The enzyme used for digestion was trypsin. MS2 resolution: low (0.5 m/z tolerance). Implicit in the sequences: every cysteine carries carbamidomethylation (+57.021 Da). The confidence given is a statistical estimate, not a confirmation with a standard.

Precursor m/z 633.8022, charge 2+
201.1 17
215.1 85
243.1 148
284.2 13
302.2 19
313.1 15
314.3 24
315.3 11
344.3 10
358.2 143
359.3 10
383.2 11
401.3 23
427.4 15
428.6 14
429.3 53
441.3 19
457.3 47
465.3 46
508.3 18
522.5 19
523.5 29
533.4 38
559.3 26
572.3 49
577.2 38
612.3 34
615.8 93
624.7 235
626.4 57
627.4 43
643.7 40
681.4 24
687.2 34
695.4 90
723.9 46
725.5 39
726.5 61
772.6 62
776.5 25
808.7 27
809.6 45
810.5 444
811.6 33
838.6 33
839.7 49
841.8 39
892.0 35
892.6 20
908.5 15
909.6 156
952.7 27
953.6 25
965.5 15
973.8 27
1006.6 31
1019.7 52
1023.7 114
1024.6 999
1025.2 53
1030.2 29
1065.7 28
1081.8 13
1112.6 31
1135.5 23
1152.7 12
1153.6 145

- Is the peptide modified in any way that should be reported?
  Yes. Modification entry: a heavy SILAC label on K10.

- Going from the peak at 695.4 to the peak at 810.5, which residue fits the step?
  The gap comes to 115.1. The residue that fits is aspartate (D), residue mass 115.0.

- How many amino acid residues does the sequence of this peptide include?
  It has 10 residues.

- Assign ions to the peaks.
  215.1 a2; 243.1 b2; 302.2 y2; 358.2 b3; 359.3 b3 iso1; 429.3 a4; 457.3 b4; 465.3 y3; 572.3 b5; 624.7 prec-H2O++; 695.4 y5; 810.5 y6; 811.6 y6 iso1; 909.6 y7; 965.5 b8; 1006.6 y8-H2O; 1024.6 y8; 1112.6 b9; 1135.5 y9-H2O; 1153.6 y9

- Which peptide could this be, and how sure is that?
  IEDVDTEYFK[Label:13C(6)15N(2)]
Probability correct: 99%

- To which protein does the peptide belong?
  Sucrose-6-phosphate hydrolase (scrB, A0A0H3K9M9), residues 13 to 22.